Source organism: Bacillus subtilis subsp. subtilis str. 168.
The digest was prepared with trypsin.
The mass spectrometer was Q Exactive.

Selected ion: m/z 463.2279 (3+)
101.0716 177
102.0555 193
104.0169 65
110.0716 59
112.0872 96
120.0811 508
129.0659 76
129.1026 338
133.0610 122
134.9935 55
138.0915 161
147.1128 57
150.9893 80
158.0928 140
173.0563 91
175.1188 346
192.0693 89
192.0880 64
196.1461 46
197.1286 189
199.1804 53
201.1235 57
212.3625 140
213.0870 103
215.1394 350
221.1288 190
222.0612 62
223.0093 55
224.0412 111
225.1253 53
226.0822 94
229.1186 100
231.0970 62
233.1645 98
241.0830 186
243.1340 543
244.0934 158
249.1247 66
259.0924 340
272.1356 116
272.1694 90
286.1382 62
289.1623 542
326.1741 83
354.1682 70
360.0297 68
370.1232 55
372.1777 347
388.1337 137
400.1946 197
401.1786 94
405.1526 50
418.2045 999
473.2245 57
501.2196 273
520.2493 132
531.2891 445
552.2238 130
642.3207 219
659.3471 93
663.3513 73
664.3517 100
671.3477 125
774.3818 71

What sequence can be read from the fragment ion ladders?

Converting the precursor at m/z 463.2279 (3+) to neutral mass gives 1386.662 Da.

The y ladder begins at 19.018 (water plus a proton) and is read from the C-terminus:
y1 175.1188: +156.1010 = R
y2 289.1623: +114.0435 = N
y3 418.2045: +129.0422 = E
y4 531.2891: +113.0846 = L/I
y5 659.3471: +128.0580 = Q
y6 774.3818: +115.0347 = D
Last y ion to whole peptide (MH+): 613.29 = residues not identified by this step

From the N-terminus, the b series, with one proton (1.007) as its origin:
b2 243.1340: +242.1267 = maybe E + L/I, or K + N; order not shown
b3 372.1777: +129.0437 = E
b4 501.2196: +129.0419 = E

From b 501.2196, y 774.3818 and the neutral mass: 113.08 = L/I

Reading, N- to C-terminus: [242.1267 Da]EELDQLENR (unresolved stretches are given as masses). Each L may be isoleucine.

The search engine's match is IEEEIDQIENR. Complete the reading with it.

Gap 242.1267 -> IE (242.127)
Calculated mass 1386.663 Da; observed 1386.662 Da.

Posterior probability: 0.99
Assigned peaks: [(175.1188, "y1"), (289.1623, "y2"), (418.2045, "y3"), (531.2891, "y4"), (659.3471, "y5"), (774.3818, "y6"), (243.1340, "b2"), (372.1777, "b3"), (501.2196, "b4"), (158.0928, "y1-NH3"), (272.1356, "y2-NH3"), (400.1946, "y3-H2O"), (401.1786, "y3-NH3"), (642.3207, "y5-NH3"), (225.1253, "b2-H2O"), (354.1682, "b3-H2O"), (215.1394, "a2"), (473.2245, "a4"), (201.1235, "internal-ID-CO"), (229.1186, "internal-ID"), (231.0970, "internal-EE-CO"), (241.0830, "internal-EE-H2O"), (244.0934, "internal-DQ"), (259.0924, "internal-EE"), (370.1232, "internal-EEE-H2O"), (388.1337, "internal-EEE"), (101.0716, "imm Q"), (102.0555, "imm E"), (112.0872, "imm R-NH3")]